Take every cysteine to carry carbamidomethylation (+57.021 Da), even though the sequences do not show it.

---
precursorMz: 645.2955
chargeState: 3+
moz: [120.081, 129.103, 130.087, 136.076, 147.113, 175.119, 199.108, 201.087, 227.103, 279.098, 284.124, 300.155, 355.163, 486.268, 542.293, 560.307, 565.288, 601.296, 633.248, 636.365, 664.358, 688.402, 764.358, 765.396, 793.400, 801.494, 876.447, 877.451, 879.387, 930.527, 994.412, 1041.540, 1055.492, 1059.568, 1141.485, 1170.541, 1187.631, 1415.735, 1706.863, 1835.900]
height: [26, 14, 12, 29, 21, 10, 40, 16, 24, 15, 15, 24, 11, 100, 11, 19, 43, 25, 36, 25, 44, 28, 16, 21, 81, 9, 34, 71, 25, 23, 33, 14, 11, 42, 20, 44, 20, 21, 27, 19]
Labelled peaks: 175.119 [y1+], 486.268 [y4+], 601.296 [y5+], 764.358 [y6+], 879.387 [y7+], 994.412 [y8+], 1141.485 [y9+], 565.288 [b5+], 664.358 [b6+], 793.400 [b7+], 1055.492 [b9+], 636.365 [a6+], 279.098 [int(DY)], 120.081 [imm(F)], 136.076 [imm(Y)]
Best match: RGFGFVEFDDYDPVDR
Conf.: 0.99
Modifications: none | Formula: C88H120N22O28 | Mass error: +0.2 ppm | Explained intensity: 45% | Cleavages seen: 9 of 15 | Measured neutral mass: 1932.865 Da | Residues the ladder does not order: R1-F5, P13-D15

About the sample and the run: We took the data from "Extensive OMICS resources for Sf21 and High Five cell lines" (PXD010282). Species listed for the study: Spodoptera frugiperda and Trichoplusia ni. Sample details: strain: High Five; material: cells; extract: tryptic peptides, high pH reversed-phase prefractionated; method: MaxQuant Andromeda peak list, HCD FTMS. The enzyme used for digestion was trypsin. The software merged each recognised isotope cluster into one peak at charge 1.